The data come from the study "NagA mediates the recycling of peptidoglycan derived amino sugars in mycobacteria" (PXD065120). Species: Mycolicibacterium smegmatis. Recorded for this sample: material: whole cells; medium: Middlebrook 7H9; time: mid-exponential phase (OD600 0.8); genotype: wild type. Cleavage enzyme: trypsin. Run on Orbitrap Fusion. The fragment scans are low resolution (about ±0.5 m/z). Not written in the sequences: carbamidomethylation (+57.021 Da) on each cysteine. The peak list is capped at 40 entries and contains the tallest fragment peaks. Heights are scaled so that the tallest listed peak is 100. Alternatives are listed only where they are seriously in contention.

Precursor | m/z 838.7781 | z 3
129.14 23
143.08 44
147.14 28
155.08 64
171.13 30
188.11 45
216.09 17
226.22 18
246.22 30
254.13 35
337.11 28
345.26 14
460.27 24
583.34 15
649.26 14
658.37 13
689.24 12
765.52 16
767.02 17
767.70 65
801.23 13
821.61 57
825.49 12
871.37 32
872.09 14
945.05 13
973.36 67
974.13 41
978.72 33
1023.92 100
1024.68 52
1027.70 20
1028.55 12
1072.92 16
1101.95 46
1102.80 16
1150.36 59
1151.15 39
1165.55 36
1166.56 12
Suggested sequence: NTPGVTGFVGATSRPSPLSLDDVVK
Assignment confidence: 0.99
Other candidates: none close
Chemical formula: C110H180N30O37 | Backbone bonds with an ion: 12 of 24 | Protein's organism: Mycolicibacterium smegmatis | Measured neutral mass: 2513.312 Da
Ions assigned: 1023.92 is y20 2+; 973.36 is y19 2+; 1150.36 is y23 2+; 821.61 is y16 2+; 1101.95 is y22 2+; 188.11 is a2; 871.37 is y17 2+; 246.22 is y2; 147.14 is y1; 460.27 is y4; 129.14 is y1-H2O; 216.09 is b2; 1072.92 is y21 2+ or y10; 765.52 is b16 2+; 345.26 is y3; 649.26 is y19 3+; 801.23 is y24 3+